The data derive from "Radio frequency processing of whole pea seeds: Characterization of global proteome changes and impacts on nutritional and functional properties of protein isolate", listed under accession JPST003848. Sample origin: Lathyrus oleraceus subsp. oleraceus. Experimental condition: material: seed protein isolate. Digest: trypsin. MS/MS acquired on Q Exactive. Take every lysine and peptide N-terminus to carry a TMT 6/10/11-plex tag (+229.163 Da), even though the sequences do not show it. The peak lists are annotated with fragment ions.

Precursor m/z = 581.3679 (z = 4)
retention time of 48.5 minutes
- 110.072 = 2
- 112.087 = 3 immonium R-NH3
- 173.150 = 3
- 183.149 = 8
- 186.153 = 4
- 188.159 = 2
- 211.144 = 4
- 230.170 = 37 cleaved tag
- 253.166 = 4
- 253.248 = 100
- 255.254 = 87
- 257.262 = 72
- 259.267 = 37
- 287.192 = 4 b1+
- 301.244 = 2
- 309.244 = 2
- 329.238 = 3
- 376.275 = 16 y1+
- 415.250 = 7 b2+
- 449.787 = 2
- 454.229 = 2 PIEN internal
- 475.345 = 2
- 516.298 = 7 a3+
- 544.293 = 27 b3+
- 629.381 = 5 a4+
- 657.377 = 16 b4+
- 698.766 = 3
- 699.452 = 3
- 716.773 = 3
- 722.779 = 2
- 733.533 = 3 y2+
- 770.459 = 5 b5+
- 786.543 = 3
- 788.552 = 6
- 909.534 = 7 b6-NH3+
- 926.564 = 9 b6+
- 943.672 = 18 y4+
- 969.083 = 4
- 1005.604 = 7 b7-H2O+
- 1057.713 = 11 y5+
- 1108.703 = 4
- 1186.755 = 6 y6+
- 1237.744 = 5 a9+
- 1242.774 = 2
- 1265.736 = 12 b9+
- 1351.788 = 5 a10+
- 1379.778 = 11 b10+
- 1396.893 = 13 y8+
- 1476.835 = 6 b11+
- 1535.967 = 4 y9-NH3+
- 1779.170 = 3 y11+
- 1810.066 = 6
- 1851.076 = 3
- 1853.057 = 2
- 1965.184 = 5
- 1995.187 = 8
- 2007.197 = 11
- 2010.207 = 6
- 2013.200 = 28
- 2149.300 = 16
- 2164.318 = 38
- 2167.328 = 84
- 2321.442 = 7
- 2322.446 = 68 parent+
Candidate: GQEIIRPIENPIKK
Probability correct: 99%
Next best: none
Modified residues: only the fixed ones
Formula: C97[13C]12H187N24[15N]3O27
Protein match: dihydroxy-acid dehydratase (KIW84_014941, A0A9D5BNY2)
Location: 431-444
Protein's organism: Pisum sativum
Order not fixed by the main ion series: P7-I8